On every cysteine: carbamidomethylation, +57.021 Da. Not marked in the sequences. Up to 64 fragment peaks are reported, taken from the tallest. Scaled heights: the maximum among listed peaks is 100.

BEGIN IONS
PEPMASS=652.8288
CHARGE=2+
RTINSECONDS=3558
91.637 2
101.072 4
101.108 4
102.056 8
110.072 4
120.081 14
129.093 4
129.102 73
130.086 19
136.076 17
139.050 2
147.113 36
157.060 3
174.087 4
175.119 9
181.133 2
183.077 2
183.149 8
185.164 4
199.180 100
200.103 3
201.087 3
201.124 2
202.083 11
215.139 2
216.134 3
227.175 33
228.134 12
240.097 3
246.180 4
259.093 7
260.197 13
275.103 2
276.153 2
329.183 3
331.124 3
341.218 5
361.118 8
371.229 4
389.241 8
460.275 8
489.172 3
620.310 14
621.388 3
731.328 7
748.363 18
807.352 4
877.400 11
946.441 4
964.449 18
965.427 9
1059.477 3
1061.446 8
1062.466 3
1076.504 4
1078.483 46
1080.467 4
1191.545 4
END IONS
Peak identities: 147.113: y1, 260.197: y2, 389.241: y3, 460.275: y4, 620.310: y5, 748.363: y6, 877.400: y7, 964.449: y8, 1078.483: y9, 1191.545: y10, 227.175: b2, 341.218: b3, 129.102: y1-H2O, 130.086: y1-NH3, 371.229: y3-H2O, 731.328: y6-NH3, 946.441: y8-H2O, 1061.446: y9-NH3, 199.180: a2, 174.087: NS-CO internal, 183.077: AE-H2O internal, 201.087: AE internal, 202.083: NS internal, 228.134: LN internal, 331.124: NSE internal, 361.118: CAE internal, 489.172: EQCA internal, 101.072: Q immonium, 101.108: K immonium, 102.056: E immonium
Interpretation: ILNSEQCAELK
Probability correct: 0.99
Mods: only the fixed ones
Molecular formula: C54H93N15O20S
Monoisotopic mass: 1303.6442 Da
Mass error: -0.9 ppm
Intensity explained: 79%
Cleavages seen: 10 of 10
Protein match: Cytosol aminopeptidase domain-containing protein (LOC100787686, I1JGP8)
Protein positions: 288-298
Observed mass: 1303.643 Da

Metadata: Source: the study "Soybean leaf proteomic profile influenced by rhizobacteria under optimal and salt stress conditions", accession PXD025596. Source organism: Glycine max. The sample: material: leaf; setting: growth chamber, vermiculite; time: 28 days after planting. Digestion protease: trypsin. Which instrument? Q Exactive HF.